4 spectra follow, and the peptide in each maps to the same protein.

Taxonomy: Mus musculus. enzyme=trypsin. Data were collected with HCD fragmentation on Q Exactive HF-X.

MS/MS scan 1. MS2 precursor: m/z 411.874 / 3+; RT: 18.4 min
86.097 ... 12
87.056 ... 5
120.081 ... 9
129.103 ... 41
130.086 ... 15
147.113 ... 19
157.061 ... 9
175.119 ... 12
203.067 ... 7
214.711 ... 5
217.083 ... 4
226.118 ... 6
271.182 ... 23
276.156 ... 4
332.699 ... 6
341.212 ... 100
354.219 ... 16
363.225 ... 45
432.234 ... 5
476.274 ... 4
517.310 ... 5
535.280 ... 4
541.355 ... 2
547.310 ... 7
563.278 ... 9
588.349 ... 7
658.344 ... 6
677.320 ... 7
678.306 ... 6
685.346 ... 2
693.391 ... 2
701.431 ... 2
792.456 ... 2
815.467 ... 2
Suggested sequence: SDSENLANAGKK
Confidence in the match: firm
Fragment matches: 86.097 -> L/I immonium | 87.056 -> N immonium | 129.103 -> y1-H2O | 130.086 -> y1-NH3 | 147.113 -> y1 | 203.067 -> b2 | 517.310 -> y5 | 588.349 -> y6 | 701.431 -> y7 | 815.467 -> y8

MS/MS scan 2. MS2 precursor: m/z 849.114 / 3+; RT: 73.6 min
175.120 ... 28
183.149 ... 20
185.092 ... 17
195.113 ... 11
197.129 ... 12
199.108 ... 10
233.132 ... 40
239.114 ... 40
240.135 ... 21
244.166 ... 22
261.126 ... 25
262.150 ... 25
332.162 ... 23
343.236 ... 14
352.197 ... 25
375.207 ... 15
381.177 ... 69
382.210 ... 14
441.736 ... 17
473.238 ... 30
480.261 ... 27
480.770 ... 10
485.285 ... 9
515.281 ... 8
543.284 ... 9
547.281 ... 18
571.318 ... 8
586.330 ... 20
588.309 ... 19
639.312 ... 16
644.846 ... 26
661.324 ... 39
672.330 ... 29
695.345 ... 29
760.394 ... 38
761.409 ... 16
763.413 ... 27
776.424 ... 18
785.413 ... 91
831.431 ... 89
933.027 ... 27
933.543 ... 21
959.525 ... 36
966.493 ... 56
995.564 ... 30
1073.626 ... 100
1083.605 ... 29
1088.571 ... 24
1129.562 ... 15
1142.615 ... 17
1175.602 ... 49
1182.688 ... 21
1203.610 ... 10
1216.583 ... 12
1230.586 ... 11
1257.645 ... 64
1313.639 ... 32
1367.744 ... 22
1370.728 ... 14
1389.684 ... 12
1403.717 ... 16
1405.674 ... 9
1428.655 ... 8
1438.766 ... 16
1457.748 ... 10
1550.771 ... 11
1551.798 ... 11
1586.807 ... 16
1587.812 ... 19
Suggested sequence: SRGLEEIPIFDISEKAVNGVESR
Confidence in the match: firm
Fragment matches: 175.120 -> y1 | 262.150 -> y2 | 441.736 -> b8++ | 473.238 -> y4-NH3 | 480.261 -> y9++ | 543.284 -> b5 | 547.281 -> y5 | 588.309 -> y11++ | 644.846 -> y12++ | 661.324 -> y6 | 672.330 -> b6 | 760.394 -> y7 | 785.413 -> b7 | 831.431 -> y8 | 959.525 -> y9 | 995.564 -> b9 | 1088.571 -> y10 | 1142.615 -> b10 | 1175.602 -> y11 | 1257.645 -> b11 | 1370.728 -> b12 | 1403.717 -> y13 | 1457.748 -> b13 | 1550.771 -> y14 | 1586.807 -> b14 | 1587.812 -> b14 isotope

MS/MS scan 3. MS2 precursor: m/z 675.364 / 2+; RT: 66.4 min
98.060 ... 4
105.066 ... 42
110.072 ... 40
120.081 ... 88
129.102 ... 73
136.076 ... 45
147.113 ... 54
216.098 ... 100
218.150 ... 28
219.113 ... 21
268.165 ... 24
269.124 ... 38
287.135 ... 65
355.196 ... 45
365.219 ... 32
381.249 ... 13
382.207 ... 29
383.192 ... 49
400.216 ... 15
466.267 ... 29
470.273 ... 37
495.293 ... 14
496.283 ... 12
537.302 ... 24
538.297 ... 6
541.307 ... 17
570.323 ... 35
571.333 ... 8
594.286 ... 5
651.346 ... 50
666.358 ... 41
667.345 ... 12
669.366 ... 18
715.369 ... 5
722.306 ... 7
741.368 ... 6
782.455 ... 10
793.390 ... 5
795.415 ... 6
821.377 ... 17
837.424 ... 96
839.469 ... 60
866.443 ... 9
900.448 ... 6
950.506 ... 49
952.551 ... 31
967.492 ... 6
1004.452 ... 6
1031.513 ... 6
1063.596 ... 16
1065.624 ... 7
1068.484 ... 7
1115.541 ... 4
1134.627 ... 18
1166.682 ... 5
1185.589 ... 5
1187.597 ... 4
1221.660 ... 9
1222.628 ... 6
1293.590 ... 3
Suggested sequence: QSALLWNATFAK
Confidence in the match: firm
Fragment matches: 120.081 -> F immonium | 129.102 -> y1-H2O | 147.113 -> y1 | 216.098 -> b2 | 218.150 -> y2 | 219.113 -> int FA | 269.124 -> b3-H2O | 287.135 -> b3 | 365.219 -> y3 | 382.207 -> b4-H2O | 383.192 -> b4-NH3 | 400.216 -> b4 | 466.267 -> y4 | 495.293 -> b5-H2O | 537.302 -> y5 | 651.346 -> y6 | 666.358 -> precursor-H2O++ | 795.415 -> b7-H2O | 837.424 -> y7 | 866.443 -> b8-H2O | 950.506 -> y8 | 967.492 -> b9-H2O | 1063.596 -> y9 | 1115.541 -> b10-NH3 | 1134.627 -> y10 | 1221.660 -> y11

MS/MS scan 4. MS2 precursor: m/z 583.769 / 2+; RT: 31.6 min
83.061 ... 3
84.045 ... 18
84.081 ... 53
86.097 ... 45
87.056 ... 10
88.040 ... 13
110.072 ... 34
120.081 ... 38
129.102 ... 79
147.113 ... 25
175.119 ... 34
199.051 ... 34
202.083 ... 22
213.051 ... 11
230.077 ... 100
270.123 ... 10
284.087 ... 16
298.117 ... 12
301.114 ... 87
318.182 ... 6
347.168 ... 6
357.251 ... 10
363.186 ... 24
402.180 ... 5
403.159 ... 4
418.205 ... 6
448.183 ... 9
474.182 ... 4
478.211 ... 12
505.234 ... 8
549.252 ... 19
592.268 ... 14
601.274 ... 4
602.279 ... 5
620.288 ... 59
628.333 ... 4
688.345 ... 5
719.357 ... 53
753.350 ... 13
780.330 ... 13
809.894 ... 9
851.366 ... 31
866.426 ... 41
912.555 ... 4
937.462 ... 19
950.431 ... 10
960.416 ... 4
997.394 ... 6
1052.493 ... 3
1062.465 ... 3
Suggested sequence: NDAFVAADSEK
Confidence in the match: firm
Fragment matches: 84.045 -> E-H2O immonium | 84.081 -> K-NH3 immonium | 87.056 -> a1 | 88.040 -> D immonium | 120.081 -> F immonium | 129.102 -> y1-H2O | 147.113 -> y1 | 202.083 -> a2 | 213.051 -> b2-NH3 | 230.077 -> b2 | 284.087 -> b3-NH3 | 301.114 -> b3 | 318.182 -> int AFV | 363.186 -> y3 | 448.183 -> b4 | 478.211 -> y4 | 549.252 -> y5 | 602.279 -> y6-H2O | 620.288 -> y6 | 719.357 -> y7 | 866.426 -> y8 | 937.462 -> y9 | 1052.493 -> y10

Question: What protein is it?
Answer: Telomere-associated protein RIF1 (Rif1, Q6PR54).